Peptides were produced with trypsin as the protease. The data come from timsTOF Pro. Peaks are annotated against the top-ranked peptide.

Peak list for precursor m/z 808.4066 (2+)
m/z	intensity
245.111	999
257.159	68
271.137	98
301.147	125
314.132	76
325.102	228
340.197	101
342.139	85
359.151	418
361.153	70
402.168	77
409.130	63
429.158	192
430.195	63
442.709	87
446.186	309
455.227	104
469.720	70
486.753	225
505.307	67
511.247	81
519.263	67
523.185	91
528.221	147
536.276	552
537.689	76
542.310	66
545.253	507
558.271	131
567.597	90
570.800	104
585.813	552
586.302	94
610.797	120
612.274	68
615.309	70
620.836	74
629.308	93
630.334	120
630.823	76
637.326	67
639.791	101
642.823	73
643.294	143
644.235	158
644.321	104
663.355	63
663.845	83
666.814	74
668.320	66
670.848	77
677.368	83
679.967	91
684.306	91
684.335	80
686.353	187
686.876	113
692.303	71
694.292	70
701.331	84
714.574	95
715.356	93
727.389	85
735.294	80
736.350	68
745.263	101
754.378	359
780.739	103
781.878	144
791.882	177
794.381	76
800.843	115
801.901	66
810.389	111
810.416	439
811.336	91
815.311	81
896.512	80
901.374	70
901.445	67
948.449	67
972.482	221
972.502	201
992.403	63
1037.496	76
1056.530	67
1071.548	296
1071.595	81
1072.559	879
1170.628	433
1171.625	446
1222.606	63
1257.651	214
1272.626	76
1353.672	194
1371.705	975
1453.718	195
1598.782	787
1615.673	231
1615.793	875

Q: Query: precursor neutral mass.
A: By the relation M = (m/z − 1.00728) × 2, M is 1614.799 Da.

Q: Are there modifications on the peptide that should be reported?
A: Nope.

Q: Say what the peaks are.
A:
  245.111 y2 +PE
  359.151 y3 +N
  446.186 y4 +S
  545.253 y5 +V
  644.321 y6 +V
  715.356 y7 +A
  1272.626 y12
  754.378 b7
  901.445 b8 +F
  972.482 b9 +A
  486.753 b9^2
  1071.548 b10 +V
  536.276 b10^2
  1170.628 b11 +V
  585.813 b11^2
  1257.651 b12 +S
  1371.705 b13 +N
  686.353 b13^2
  429.158 y4-NH3
  528.221 y5-NH3
  442.709 b8-NH3^2
  1353.672 b13-H2O
  1615.793 precursor
  301.147 internal-VSN
  1171.625 b11 isotope

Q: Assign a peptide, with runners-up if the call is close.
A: KTNPNAQFAVVSNPE - firm, 99%